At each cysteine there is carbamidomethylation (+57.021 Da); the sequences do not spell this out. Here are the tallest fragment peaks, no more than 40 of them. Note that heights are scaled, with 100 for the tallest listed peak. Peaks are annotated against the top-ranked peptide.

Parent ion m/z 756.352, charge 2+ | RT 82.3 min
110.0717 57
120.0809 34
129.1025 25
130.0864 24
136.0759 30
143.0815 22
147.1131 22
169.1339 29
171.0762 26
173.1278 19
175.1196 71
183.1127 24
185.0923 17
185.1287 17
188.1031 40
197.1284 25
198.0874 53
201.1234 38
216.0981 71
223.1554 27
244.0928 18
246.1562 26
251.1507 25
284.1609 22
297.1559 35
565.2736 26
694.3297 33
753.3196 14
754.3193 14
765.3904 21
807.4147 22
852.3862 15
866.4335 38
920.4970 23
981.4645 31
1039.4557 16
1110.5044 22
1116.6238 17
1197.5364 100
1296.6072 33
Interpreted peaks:
1197.5364 → y10
175.1196 → y1
216.0981 → b2
198.0874 → b2-H2O
188.1031 → a2
201.1234 → int(TV)
866.4335 → y7
297.1559 → b3-H2O
120.0809 → Imm-F
1296.6072 → y11
981.4645 → y8
565.2736 → y4
183.1127 → int(TV-H2O)
1110.5044 → y9
765.3904 → y6
173.1278 → int(TV-CO)
244.0928 → int(QD)
Candidate: NTVSEDTSLFQDR
Confidence in the match: high
Chemical formula: C62H98N18O26
Monoisotopic mass: 1510.6900 Da
Bond coverage: 8 of 12
Measured neutral mass: 1510.689 Da
Residues whose order the peaks leave open: N1-T2, S8-L9, F10-D12

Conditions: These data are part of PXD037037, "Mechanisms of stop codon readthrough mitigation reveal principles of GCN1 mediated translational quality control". Species in the dataset: Caenorhabditis elegans and Homo sapiens. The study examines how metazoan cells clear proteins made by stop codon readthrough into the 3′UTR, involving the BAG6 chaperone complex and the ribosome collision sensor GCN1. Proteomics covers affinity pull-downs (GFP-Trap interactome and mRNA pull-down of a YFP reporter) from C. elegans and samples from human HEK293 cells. The proteins were cleaved with trypsin. Setup: Q Exactive HF, HCD.